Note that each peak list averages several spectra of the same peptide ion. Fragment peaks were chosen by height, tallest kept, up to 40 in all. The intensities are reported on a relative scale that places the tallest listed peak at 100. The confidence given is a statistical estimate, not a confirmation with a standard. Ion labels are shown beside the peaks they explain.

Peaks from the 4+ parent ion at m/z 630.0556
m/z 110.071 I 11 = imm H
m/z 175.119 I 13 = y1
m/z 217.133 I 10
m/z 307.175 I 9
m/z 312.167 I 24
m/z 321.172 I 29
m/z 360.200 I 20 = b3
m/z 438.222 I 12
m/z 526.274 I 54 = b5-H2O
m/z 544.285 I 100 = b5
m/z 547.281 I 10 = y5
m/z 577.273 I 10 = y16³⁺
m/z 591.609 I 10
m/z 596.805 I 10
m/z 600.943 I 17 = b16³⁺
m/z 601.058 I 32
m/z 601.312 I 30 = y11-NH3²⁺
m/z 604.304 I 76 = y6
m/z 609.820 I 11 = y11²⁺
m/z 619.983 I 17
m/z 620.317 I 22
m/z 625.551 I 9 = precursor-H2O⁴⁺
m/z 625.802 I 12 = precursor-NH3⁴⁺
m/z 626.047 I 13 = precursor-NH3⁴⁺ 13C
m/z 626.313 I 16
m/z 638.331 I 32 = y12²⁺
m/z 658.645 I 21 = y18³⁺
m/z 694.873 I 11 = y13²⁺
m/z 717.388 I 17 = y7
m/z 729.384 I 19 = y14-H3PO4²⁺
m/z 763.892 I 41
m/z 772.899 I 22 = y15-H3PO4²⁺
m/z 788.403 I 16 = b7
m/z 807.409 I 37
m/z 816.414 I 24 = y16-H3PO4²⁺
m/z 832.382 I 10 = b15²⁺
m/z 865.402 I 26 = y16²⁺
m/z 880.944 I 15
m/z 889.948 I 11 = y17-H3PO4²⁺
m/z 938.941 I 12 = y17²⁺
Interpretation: [+144.1021]-GTGPSPFSSS[+79.9663]LGHINHLGGSLDR
How sure: 80%
Could also be: [+144.1021]-GTGPSPFSS[+79.9663]SLGHINHLGGSLDR [15%]
The site of the modification is ambiguous.
Species: Mus musculus

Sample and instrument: Sample from Mus musculus. The technique used to fragment the peptides was HCD.